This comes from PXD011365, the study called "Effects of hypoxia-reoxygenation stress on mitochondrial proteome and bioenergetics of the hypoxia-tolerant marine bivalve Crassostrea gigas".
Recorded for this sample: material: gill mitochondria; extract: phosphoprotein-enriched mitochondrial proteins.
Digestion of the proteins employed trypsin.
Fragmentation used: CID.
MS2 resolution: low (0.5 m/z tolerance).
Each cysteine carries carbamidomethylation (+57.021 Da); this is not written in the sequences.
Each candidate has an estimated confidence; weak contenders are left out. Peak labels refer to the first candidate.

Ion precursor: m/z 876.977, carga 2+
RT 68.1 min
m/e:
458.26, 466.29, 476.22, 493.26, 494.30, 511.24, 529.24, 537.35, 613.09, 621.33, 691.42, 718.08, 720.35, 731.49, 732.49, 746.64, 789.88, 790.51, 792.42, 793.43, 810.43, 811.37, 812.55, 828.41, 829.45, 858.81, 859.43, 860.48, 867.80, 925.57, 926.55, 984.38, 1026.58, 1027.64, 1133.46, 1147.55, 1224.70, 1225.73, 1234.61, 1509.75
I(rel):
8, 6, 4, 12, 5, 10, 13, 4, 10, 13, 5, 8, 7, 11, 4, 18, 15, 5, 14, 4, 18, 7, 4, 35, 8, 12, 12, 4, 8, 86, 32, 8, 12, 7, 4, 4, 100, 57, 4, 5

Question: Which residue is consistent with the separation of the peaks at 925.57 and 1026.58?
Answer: The peaks are 101.01 apart, matching threonine (T) with residue mass 101.05.

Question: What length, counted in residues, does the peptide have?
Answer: Its length is 18 residues.

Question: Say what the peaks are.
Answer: y5 = 537.35, y7 = 731.49, y9 = 925.57, y10 = 1026.58, y12 = 1224.70, y12^2 = 613.09, y14^2 = 718.08, y15^2 = 746.64, y16^2 = 789.88, b6 = 529.24, b16 = 1509.75, b6-H2O = 511.24, b9-H2O = 810.43, b9 or y8 = 828.41, precursor-H2O^2 = 867.80, y7 iso1 = 732.49, b9-H2O iso1 = 811.37, y9 iso1 = 926.55, y10 iso1 = 1027.64, y12 iso1 = 1225.73

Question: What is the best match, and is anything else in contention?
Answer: SSSGPIPTTPPPPPPVPK
Confidence in the match: 99%
Not ruled out: none found